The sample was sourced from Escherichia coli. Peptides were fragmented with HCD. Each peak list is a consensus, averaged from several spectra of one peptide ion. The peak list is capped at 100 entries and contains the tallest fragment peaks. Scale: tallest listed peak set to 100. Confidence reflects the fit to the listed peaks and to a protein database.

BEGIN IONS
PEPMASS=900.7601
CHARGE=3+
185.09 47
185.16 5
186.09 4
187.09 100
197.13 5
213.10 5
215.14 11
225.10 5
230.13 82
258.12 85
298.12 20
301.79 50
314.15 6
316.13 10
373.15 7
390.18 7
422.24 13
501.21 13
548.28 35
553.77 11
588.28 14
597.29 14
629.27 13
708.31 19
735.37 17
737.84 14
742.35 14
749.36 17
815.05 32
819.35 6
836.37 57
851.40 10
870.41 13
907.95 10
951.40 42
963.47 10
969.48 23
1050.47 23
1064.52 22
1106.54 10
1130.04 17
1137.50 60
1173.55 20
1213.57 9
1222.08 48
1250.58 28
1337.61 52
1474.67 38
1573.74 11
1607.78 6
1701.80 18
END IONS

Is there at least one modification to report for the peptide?
Yes, the following: carbamidomethylation on C20.

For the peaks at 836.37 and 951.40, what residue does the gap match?
Gap 115.03: aspartate (D), residue mass 115.03.

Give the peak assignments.
PS internal 185.09
GQ internal 186.09
HS internal 225.10
a2 230.13
b2 258.12
PSM-H2O internal 298.12
GQQ internal 314.15
PSM internal 316.13
PSMG internal 373.15
PSMGQ internal 501.21
y4 548.28
PSMGQQ internal 629.27
y5 708.31
y12 2+ 737.84
y22 3+ 815.05
y6-NH3 819.35
y6 836.37
y15 2+ 851.40
y16 2+ 907.95
y7 951.40
y17-NH3 2+ 963.47
y8 1050.47
y19 2+ 1064.52
y20 2+ 1130.04
y9 1137.50
y21 2+ 1173.55
y22-NH3 2+ 1213.57
y22 2+ 1222.08
y10 1250.58
y11 1337.61
y12 1474.67
y13 1573.74
y15 1701.80

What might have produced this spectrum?
- AWPSMGQQLGAVHSLSVDQC[Carbamidomethyl]PFER (0.99)